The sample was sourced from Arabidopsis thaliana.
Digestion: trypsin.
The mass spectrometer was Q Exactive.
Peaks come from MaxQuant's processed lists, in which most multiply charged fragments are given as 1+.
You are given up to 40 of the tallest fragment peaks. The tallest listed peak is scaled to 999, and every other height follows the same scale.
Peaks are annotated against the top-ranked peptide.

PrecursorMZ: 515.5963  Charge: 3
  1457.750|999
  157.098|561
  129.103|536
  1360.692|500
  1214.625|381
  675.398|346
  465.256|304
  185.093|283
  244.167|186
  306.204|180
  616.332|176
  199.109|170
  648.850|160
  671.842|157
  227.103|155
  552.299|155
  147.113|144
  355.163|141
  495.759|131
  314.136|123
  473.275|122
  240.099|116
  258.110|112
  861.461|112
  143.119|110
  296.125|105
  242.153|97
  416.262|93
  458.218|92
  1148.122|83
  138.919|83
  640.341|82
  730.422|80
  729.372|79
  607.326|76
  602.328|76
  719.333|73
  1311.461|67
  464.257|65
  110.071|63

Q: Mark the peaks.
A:
y1 +K	147.11
y2 +P	244.17
y5 +M[Oxidation]KR	675.40
y7 +AD	861.46
y8++ +E	495.76
y9++ +I	552.30
y10++ +Q	616.33
y11 +E	1360.69
y12 +P	1457.75
y12++	729.37
b2 +SP	185.09
b3 +E	314.14
y1-H2O	129.10
y10-NH3	1214.63
y10-H2O++	607.33
y11-H2O++	671.84
b3-H2O	296.13
a2	157.10
internal PE-CO	199.11
internal PE	227.10
internal EQ-H2O	240.10
internal QI	242.15
internal EQ	258.11
internal PEQ	355.16

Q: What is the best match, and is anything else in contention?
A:
  SPEQIEADM[Oxidation]KRPK - 0.99

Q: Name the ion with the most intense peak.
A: The peak at m/z 1457.750 is assigned to y12, which represents the last 12 residues (PEQIEADMKRPK), charge 1+.